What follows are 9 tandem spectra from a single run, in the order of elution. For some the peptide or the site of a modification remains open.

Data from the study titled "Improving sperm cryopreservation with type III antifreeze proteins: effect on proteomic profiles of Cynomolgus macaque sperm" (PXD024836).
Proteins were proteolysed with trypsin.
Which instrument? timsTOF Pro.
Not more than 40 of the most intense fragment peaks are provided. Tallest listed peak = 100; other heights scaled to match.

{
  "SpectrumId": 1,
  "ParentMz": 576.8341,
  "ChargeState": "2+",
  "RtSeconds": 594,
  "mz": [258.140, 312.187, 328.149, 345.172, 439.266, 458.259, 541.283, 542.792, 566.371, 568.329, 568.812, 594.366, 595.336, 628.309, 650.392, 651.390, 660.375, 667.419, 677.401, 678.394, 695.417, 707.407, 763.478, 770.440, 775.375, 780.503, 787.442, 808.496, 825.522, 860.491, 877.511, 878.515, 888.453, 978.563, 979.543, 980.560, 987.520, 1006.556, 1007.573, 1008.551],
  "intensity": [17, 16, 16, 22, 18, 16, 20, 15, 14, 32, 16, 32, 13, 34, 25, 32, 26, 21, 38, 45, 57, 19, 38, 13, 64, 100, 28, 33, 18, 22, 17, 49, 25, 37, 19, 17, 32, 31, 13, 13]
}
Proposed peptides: {"LNRPLTLS[Dehydrated]EK": 0.85, "none of these": 0.15}
PTMs: dehydration on S8; Error: -10.9 ppm; Matched intensity: 54%
Peaks accounted for: 345.172 (y3), 458.259 (y4), 594.366 (b5), 695.417 (b6), 808.496 (b7), 877.511 (b8), 439.266 (b8^2), 1006.556 (b9), 258.140 (y2-H2O), 328.149 (y3-NH3), 541.283 (y5-H2O), 677.401 (b6-H2O), 678.394 (b6-NH3), 860.491 (b8-NH3), 566.371 (a5), 667.419 (a6), 780.503 (a7), 978.563 (a9), 568.329 (precursor-NH3^2), 312.187 (internal-PLT)

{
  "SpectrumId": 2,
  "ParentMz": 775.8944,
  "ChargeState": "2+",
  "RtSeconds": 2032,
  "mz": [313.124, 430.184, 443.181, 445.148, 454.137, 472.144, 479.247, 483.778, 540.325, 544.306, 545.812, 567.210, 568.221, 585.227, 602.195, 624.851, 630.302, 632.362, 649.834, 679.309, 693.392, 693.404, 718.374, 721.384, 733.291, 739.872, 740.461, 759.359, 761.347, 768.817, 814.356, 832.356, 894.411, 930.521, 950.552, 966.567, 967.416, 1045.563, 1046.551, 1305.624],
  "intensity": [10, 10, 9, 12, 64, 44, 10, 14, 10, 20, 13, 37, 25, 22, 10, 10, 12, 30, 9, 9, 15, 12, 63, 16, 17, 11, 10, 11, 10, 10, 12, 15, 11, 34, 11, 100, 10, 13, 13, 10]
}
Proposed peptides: {"C[Pyro-carbamidomethyl]GSPSLPERPLQVK": 0.40, "none of these": 0.60}
Peaks accounted for: 740.461 (y6), 966.567 (y8), 483.778 (y8^2), 540.325 (y9^2), 632.362 (y11^2), 472.144 (b5), 585.227 (b6), 967.416 (b9), 1305.624 (b12), 454.137 (b5-H2O), 567.210 (b6-H2O)

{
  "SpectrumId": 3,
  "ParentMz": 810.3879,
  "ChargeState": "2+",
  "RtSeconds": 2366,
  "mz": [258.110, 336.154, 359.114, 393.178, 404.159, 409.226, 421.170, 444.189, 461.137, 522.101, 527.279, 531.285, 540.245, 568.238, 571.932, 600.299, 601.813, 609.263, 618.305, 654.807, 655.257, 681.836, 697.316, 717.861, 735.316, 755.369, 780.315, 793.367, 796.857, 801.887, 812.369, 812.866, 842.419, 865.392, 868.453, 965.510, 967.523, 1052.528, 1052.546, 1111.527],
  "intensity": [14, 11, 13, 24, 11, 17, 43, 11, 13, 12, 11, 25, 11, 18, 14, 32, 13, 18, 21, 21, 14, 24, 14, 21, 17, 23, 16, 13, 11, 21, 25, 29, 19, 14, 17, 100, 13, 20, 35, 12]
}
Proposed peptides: {"ADAYFSPIHSQLDR": 0.99}
PTMs: none; Error: -7.8 ppm; Matched intensity: 51%
Peaks accounted for: 531.285 (y4), 618.305 (y5), 755.369 (y6), 868.453 (y7), 965.510 (y8), 1052.546 (y9), 681.836 (y11^2), 258.110 (b3), 421.170 (b4), 568.238 (b5), 655.257 (b6), 865.392 (b8), 600.299 (y5-H2O), 540.245 (a5), 801.887 (precursor-NH3^2)

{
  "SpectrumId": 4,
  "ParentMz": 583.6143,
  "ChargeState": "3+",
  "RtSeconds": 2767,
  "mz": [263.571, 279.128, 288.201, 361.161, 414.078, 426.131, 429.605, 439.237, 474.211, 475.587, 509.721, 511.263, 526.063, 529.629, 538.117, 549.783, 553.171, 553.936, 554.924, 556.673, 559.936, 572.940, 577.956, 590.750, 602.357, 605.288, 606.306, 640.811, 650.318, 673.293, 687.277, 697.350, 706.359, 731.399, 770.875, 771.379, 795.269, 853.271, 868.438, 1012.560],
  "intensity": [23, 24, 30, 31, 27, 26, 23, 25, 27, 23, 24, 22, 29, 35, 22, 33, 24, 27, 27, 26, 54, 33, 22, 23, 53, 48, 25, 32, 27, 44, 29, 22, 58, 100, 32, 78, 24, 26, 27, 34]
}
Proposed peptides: {"AHELAETEHENTVLR": 0.70, "none of these": 0.30}
Peaks accounted for: 288.201 (y2), 602.357 (y5), 731.399 (y6), 549.783 (y9^2), 706.359 (y12^2), 770.875 (y13^2), 605.288 (y10-H2O^2), 640.811 (y11-H2O^2), 697.350 (y12-H2O^2)

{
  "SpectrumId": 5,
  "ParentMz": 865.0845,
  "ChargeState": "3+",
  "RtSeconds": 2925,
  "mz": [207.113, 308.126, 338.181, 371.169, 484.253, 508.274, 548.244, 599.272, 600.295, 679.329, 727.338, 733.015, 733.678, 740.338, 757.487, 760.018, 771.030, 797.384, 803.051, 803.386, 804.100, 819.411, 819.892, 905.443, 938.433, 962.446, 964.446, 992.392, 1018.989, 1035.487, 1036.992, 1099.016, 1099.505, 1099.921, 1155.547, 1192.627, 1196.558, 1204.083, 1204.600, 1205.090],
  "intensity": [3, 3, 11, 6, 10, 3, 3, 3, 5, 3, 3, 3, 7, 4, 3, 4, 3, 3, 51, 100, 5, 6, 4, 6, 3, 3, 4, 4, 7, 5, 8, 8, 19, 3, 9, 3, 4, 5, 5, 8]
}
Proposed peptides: {"SVPLC[Carbamidomethyl]IDGNPVLLSHHNVMGDYR": 0.90}
PTMs: carbamidomethylation on C5; Error: -10.0 ppm; Matched intensity: 16%
Peaks accounted for: 338.181 (y2), 740.338 (y6), 819.411 (y14^2), 1018.989 (y18^2), 1099.016 (y19^2), 1155.547 (y20^2), 1204.083 (y21^2), 938.433 (b9-H2O), 1035.487 (b10-H2O)

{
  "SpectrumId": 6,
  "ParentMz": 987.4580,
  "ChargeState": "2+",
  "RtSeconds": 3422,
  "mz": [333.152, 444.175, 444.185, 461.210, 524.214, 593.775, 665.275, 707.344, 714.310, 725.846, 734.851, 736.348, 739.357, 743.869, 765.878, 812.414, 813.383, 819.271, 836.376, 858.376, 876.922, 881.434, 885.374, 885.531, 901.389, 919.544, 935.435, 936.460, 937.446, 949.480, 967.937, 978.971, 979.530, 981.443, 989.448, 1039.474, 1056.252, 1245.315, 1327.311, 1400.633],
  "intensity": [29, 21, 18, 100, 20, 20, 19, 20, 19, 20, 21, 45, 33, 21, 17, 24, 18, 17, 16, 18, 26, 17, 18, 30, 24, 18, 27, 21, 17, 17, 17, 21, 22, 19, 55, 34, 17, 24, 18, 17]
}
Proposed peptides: {"NTGYSQLK[Carbamyl]STNYIQQW": 0.35, "none of these": 0.65}
Peaks accounted for: 333.152 (y2), 461.210 (y3), 1039.474 (y8), 1400.633 (b12), 444.185 (y3-NH3), 935.435 (y7-NH3), 876.922 (b15-NH3^2), 978.971 (precursor-NH3^2)

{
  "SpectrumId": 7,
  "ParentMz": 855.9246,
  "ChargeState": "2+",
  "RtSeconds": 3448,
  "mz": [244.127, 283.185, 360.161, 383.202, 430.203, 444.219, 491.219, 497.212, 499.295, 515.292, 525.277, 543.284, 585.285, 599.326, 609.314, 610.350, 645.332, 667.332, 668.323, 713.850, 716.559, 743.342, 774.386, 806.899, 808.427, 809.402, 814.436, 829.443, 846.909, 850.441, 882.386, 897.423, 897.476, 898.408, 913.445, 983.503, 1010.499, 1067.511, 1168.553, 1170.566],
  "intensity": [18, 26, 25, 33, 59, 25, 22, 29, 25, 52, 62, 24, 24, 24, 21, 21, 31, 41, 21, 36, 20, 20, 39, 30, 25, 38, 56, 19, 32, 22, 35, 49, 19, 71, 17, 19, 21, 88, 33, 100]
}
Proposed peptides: {"VWGSITGLTEGLHGFH": 0.90}
PTMs: none; Error: -10.5 ppm; Matched intensity: 38%
Peaks accounted for: 360.161 (y3), 497.212 (y4), 1010.499 (y9), 1067.511 (y10), 1168.553 (y11), 430.203 (b4), 543.284 (b5), 814.436 (b8), 525.277 (b5-H2O), 897.476 (b9-H2O), 515.292 (a5), 846.909 (precursor-H2O^2), 444.219 (internal-WGSI)

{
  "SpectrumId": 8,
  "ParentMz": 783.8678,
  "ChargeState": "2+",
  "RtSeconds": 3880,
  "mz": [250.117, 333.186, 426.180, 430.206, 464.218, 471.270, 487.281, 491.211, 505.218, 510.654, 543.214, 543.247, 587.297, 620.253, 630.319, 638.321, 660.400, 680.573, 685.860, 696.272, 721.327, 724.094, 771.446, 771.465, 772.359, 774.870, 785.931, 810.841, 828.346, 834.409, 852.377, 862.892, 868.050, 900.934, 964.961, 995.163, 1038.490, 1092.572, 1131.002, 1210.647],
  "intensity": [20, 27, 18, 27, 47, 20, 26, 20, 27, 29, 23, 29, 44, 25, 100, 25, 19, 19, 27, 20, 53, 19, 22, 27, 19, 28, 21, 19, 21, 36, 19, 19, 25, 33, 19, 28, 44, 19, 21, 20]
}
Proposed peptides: {"LN[Deamidated]DFELLC[Carbamidomethyl]LDGTR": 0.80, "none of these": 0.20}
Peaks accounted for: 333.186 (y3), 721.327 (y6), 834.409 (y7), 491.211 (b4), 620.253 (b5), 430.206 (y4-H2O), 774.870 (precursor-H2O^2)

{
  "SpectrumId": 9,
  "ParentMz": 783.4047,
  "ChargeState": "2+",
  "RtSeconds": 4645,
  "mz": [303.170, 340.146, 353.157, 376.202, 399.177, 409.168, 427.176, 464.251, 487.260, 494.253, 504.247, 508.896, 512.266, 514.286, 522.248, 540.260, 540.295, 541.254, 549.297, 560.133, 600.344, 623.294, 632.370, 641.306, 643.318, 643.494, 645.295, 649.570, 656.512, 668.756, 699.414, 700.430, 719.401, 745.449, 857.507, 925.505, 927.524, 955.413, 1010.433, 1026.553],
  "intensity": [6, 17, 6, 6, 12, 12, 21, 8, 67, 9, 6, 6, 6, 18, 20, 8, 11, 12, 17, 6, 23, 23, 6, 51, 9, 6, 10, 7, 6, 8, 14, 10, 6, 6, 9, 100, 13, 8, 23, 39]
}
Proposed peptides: {"[Glu->pyro-Glu]-ELDSITPEVLPGWK": 0.70, "none of these": 0.30}
Peaks accounted for: 487.260 (y4), 600.344 (y5), 699.414 (y6), 925.505 (y8), 1026.553 (y9), 340.146 (b3), 427.176 (b4), 540.260 (b5), 641.306 (b6), 409.168 (b4-H2O), 522.248 (b5-H2O), 623.294 (b6-H2O), 512.266 (a5)